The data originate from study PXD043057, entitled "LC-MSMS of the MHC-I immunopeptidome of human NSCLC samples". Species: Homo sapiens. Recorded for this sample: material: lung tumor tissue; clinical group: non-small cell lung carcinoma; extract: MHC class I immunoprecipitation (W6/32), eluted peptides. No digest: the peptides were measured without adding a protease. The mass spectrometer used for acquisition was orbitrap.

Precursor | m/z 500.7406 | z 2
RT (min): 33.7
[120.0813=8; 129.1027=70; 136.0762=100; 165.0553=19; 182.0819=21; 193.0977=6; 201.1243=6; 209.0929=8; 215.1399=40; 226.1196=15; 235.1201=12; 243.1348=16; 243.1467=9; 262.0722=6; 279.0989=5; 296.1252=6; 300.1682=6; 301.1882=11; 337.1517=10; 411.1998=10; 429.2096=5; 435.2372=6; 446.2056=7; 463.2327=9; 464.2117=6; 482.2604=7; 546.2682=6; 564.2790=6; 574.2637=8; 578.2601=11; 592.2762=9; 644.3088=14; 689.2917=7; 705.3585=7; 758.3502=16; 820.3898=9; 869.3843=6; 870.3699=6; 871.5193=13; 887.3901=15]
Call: IENKGYNY
Certainty: 99%
Calculated monoisotopic mass: 999.4662 Da
Precursor error: +0.5 ppm
Protein's organism: Homo sapiens
Observed mass: 999.467 Da
Order taken from the database: K4-Y6
Identified fragments:
[120.0813=8 none; 129.1027=70 none; 136.0762=100 imm(Y); 165.0553=19 none; 182.0819=21 y1; 193.0977=6 none; 201.1243=6 none; 209.0929=8 none; 215.1399=40 a2; 226.1196=15 none; 235.1201=12 none; 243.1348=16 b2; 243.1467=9 internal NK; 262.0722=6 none; 279.0989=5 y2-17; 296.1252=6 y2; 300.1682=6 internal NKG; 301.1882=11 none; 337.1517=10 none; 411.1998=10 none; 429.2096=5 internal ENKG; 435.2372=6 none; 446.2056=7 none; 463.2327=9 internal NKGY; 464.2117=6 none; 482.2604=7 none; 546.2682=6 none; 564.2790=6 none; 574.2637=8 none; 578.2601=11 none; 592.2762=9 none; 644.3088=14 y5; 689.2917=7 none; 705.3585=7 b6; 758.3502=16 y6; 820.3898=9 none; 869.3843=6 y7-18; 870.3699=6 y7-17; 871.5193=13 none; 887.3901=15 y7]